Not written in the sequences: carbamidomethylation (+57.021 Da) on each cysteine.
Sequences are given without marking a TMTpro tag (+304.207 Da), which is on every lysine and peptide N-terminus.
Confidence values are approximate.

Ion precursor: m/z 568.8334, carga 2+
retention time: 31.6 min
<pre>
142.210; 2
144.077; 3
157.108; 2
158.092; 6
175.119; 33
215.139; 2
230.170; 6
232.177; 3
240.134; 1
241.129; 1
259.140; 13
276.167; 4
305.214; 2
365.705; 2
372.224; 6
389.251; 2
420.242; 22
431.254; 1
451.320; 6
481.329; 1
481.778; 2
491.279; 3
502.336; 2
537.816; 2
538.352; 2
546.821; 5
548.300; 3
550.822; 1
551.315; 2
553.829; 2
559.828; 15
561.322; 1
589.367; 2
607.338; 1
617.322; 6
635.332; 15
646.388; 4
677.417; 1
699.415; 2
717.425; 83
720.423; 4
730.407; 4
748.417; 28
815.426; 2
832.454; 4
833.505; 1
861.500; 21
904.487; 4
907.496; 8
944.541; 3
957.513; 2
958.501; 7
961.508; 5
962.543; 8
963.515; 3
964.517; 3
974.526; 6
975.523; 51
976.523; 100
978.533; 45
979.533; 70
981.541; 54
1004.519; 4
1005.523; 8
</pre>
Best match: N(deam)AGSLLTR
Confidence: 0.99
Mods: deamidation on N1
Cleavages seen: 7 of 7
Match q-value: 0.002
Source protein: V-type proton ATPase subunit C 1 (Atp6v1c1, Q9Z1G3)
Species: Mus musculus
Precursor neutral mass: 1135.652 Da
Fragment matches:
| m/z | ion |
|---|---|
| 157.108 | y1-H2O |
| 158.092 | y1-NH3 |
| 175.119 | y1 |
| 259.140 | y2-NH3 |
| 276.167 | y2 |
| 305.214 | whole tag |
| 372.224 | y3-NH3 |
| 389.251 | y3 |
| 420.242 | b1 |
| 491.279 | b2 |
| 502.336 | y4 |
| 548.300 | b3 |
| 559.828 | parent-H2O++ |
| 589.367 | y5 |
| 607.338 | a4 |
| 617.322 | b4-H2O |
| 635.332 | b4 |
| 646.388 | y6 |
| 699.415 | y7-H2O |
| 717.425 | y7 |
| 720.423 | a5 |
| 730.407 | b5-H2O |
| 748.417 | b5 |
| 833.505 | a6 |
| 861.500 | b6 |
| 944.541 | b7-H2O |
| 962.543 | b7 |

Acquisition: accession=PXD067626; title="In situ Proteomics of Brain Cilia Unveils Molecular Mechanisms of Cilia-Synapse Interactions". Sample organism: Mus musculus. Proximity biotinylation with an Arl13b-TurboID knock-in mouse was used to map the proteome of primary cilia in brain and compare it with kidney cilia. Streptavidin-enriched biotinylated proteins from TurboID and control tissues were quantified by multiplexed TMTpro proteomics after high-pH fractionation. The sample: extract: streptavidin-enriched biotinylated proteins; fraction: fraction 5. The proteins underwent trypsin digestion. Fragmentation | HCD.